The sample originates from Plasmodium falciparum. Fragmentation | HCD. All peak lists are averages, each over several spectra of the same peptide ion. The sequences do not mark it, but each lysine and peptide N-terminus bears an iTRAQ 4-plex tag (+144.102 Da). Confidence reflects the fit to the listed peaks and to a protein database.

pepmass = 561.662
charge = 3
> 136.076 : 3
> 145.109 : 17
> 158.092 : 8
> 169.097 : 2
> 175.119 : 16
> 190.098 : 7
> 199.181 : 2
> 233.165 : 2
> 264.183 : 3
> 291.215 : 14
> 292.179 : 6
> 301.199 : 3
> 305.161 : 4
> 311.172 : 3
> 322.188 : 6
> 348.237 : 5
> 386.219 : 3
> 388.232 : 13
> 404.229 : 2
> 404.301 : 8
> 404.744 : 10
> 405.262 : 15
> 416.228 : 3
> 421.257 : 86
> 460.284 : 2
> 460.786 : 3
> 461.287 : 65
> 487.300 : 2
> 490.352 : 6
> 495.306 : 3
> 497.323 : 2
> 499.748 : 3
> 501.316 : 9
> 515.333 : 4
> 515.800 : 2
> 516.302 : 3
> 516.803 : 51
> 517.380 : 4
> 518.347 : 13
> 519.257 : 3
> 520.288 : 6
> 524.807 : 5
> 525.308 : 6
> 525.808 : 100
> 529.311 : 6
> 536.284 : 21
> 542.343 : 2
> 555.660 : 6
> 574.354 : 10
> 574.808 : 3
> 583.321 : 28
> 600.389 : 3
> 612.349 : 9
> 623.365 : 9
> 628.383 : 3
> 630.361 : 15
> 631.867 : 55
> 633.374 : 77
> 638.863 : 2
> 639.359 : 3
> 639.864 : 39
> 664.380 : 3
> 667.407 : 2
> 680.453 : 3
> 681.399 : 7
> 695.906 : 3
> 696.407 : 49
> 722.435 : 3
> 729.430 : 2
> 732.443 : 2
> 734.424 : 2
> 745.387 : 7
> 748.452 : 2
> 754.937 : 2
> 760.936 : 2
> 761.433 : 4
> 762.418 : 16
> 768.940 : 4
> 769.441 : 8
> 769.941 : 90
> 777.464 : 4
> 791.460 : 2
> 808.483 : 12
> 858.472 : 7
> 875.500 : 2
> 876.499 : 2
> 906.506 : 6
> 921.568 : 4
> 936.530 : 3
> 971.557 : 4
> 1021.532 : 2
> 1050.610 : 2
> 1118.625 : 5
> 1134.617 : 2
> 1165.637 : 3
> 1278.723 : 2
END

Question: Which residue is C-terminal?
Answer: Arginine (R)

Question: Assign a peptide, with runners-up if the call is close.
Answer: FLLDEIKDVFR
Certainty: 99%
Other candidates: none

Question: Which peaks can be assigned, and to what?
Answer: 145.109 [tag ion], 158.092 [y1-NH3+], 175.119 [y1+], 264.183 [a1+], 292.179 [b1+], 305.161 [y2-NH3+], 322.188 [y2+], 388.232 [int(KD)], 404.229 [y3-NH3+], 404.744 [y5++], 405.262 [b2+], 421.257 [y3+], 461.287 [y6++], 487.300 [int(KDV)], 490.352 [a3+], 497.323 [int(EIK-H2O)], 501.316 [int(IKD)], 515.333 [int(EIK)], 516.803 [y7-H2O++], 518.347 [b3+], 519.257 [y4-NH3+], 525.808 [y7++], 536.284 [y4+], 555.660 [p-H2O+++], 574.354 [b7++], 574.808 [y8-NH3++], 583.321 [y8++], 600.389 [int(IKDV)], 630.361 [int(DEIK)], 631.867 [b8++], 633.374 [b4+], 639.864 [y9++], 681.399 [b9++], 696.407 [y10++], 734.424 [a5+], 754.937 [b10++], 762.418 [b5+], 791.460 [y5-NH3+], 808.483 [y5+], 875.500 [b6+], 876.499 [b6+ M+1], 921.568 [y6+], 1050.610 [y7+], 1165.637 [y8+], 1278.723 [y9+]

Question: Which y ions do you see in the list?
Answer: y1, y2, y3, y4, y5, y6, y7, y8, y9 and y10.

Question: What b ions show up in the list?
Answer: b1, b2, b3, b4, b5, b6, b7, b8, b9 and b10.

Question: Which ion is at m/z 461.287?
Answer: m/z: 461.287 | Ion: y6++ | Description: the last 6 residues (IKDVFR), charge 2+